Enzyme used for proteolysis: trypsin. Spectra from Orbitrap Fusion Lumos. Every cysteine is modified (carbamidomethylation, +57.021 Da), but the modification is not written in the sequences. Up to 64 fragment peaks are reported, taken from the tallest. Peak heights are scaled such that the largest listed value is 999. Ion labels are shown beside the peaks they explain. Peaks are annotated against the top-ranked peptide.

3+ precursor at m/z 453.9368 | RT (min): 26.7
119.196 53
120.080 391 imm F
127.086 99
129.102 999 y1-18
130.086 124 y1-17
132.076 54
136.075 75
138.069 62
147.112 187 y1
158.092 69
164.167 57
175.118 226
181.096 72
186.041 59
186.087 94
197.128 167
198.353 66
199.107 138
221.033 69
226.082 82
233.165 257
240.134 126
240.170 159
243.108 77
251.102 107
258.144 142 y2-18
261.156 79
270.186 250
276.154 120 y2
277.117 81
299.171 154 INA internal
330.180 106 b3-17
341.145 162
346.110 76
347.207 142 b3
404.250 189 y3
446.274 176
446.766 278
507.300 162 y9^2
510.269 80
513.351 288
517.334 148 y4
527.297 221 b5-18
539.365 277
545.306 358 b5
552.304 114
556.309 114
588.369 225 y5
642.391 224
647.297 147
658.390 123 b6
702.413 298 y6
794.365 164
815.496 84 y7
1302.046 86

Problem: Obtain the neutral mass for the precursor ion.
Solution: Using (m/z − 1.00728) × 3, the mass is 1358.789 Da.

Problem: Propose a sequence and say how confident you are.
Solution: KFAPTINALKEK 99%

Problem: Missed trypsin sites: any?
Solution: 2, after K1 and K10.

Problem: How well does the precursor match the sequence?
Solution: With a calculated m/z of 453.9380, the error comes to -2.7 ppm.